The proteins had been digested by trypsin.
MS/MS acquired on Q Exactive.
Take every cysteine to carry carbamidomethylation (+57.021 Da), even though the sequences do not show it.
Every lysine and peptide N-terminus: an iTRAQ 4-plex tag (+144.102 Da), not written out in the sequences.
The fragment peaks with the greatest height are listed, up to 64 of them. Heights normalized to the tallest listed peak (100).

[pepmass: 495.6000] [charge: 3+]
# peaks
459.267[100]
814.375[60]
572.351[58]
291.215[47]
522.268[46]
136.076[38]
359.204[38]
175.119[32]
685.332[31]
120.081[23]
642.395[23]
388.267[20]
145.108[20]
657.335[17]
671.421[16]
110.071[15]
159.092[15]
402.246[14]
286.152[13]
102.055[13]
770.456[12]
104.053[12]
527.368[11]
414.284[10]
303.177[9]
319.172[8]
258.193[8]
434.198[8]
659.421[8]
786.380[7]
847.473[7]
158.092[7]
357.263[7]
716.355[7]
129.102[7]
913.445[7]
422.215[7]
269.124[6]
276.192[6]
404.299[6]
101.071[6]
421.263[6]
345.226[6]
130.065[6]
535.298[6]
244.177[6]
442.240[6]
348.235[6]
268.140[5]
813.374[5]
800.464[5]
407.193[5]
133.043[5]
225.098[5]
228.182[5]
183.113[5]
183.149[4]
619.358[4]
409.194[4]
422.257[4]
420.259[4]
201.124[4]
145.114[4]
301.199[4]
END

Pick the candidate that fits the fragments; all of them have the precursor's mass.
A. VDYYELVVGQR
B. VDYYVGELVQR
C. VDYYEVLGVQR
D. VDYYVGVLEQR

Candidate C, VDYYEVLGVQR. Totals of matched b and y ions: 10 for A, 8 for B, 13 for C and 7 for D.

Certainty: almost certain
Fragment annotation: 101.071 (imm. Q) | 102.055 (imm. E) | 136.076 (imm. Y) | 145.108 (intact tag) | 158.092 (y1-17) | 175.119 (y1) | 244.177 (b1) | 286.152 (y2-17) | 303.177 (y2) | 359.204 (b2) | 402.246 (y3) | 442.240 (y4-17) | 459.267 (y4) | 522.268 (b3) | 572.351 (y5) | 657.335 (a4) | 671.421 (y6) | 685.332 (b4) | 786.380 (a5) | 800.464 (y7) | 814.375 (b5) | 913.445 (b6)